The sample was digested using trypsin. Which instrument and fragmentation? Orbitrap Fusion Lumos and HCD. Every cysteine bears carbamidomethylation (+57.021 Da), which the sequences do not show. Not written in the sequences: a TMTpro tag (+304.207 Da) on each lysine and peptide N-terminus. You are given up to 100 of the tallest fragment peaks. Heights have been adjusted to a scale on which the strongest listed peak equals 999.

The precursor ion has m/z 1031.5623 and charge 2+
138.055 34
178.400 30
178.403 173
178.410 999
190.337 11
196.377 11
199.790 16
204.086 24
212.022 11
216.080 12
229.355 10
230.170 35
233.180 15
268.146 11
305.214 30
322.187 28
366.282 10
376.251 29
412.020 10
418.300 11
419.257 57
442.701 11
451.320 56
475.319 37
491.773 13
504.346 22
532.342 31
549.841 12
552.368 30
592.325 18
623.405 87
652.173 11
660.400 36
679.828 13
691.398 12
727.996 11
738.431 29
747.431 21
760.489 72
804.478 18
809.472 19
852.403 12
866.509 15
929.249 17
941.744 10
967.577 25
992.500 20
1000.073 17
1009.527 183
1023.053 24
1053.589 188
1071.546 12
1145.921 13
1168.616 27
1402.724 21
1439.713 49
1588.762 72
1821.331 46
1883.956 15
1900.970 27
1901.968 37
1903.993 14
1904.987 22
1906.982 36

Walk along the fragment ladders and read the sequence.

From precursor m/z 1031.5623 and charge 2+, the neutral mass comes to 2061.110 Da.

The y-ion series, read from the C-terminus, with a start of 19.018 (water plus a proton):
y1 451.320: +432.302 = K(+304.21)
y2 552.368: +101.048 = T
y3 623.405: +71.037 = A
y4 738.431: +115.026 = D
y5 809.472: +71.041 = A
y7 1053.589: +244.117 = possibly F + P, or L/I + M (order not shown)
y8 1168.616: +115.027 = D
y10 1402.724: +234.108 = possibly A + Y, or F + S, or H + P (order not shown)
Subtract the last y ion from the whole peptide (MH+): 659.39 = residues not identified by this step

b ladder as read from the N-terminus, with a proton (1.007) as the base:
b1 419.257: +418.250 = N with the terminal +304.21
b2 532.342: +113.085 = L/I
b3 660.400: +128.058 = Q
b4 747.431: +87.031 = S
b6 1009.527: +262.096 = possibly D + F, or M + M (order not shown)
b ion 1439.713: +430.186 = residues not identified by this step
Remaining mass between the last b ion and MH+ - H2O: 604.39 = residues not identified by this step

The complement of y 1168.616 lies 147.08 from b 747.431: F

Combined: NLQSFD<gap 244.117>ADATK. These steps give only the mass of each gap. L is written for L/I.

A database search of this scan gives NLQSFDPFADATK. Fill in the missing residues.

244.117: PF, 244.121 by calculation
Total: 2061.103 Da calculated, 2061.110 Da from the precursor.

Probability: 99%
Ion assignments: y1 +K = 451.320; y2 +T = 552.368; y3 +A = 623.405; y4 +D = 738.431; y5 +A = 809.472; y7 +PF = 1053.589; y8 +D = 1168.616; y10 +SF = 1402.724; b1 +N = 419.257; b2 +L = 532.342; b3 +Q = 660.400; b4 +S = 747.431; b6 +FD = 1009.527; b10 = 1439.713; b6-NH3 = 992.500; a2 = 504.346; parent-NH3++ = 1023.053; cleaved tag = 305.214